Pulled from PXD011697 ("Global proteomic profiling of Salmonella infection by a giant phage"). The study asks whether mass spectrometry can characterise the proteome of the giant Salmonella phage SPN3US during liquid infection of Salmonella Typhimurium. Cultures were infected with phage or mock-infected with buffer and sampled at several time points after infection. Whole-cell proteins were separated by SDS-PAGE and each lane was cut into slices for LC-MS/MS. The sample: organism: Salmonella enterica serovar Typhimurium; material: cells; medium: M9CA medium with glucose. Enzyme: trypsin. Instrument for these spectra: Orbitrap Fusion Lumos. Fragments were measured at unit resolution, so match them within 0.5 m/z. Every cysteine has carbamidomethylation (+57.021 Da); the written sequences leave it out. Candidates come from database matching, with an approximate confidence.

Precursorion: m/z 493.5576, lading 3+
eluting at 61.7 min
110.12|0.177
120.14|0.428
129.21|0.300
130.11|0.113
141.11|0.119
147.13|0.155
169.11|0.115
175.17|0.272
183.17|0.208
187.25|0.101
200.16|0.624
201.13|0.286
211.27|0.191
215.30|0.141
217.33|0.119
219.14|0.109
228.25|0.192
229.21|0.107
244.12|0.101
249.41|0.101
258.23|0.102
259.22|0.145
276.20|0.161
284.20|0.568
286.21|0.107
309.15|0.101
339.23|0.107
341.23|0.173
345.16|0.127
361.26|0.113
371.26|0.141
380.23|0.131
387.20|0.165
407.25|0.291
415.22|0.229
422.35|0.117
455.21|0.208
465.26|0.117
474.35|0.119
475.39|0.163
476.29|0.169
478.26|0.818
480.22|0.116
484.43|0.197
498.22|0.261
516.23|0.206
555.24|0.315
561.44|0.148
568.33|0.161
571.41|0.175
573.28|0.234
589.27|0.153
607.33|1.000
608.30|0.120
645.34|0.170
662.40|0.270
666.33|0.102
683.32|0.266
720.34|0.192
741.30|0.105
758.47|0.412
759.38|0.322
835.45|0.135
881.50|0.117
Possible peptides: {"(+26.02)-AADMTGADIEAMTR": "90%"}
Calculated mass: 1477.6541 Da
Bonds covered: 12 of 13
Order not shown by the fragments: A1-A2
Fragment matches: 607.33 y5; 478.26 y4; 284.20 b3; 555.24 b6-H2O; 407.25 y3; 175.17 y1; 498.22 b5-H2O; 573.28 b6; 415.22 b4; 516.23 b5; 720.34 y6; 387.20 a4; 276.20 y2; 589.27 y5-H2O or y11-H2O^2; 259.22 y2-NH3; 835.45 y7; 380.23 b8^2; 608.30 y5 isotope; 141.11 a2; 169.11 b2; 741.30 b8-H2O; 258.23 y2-H2O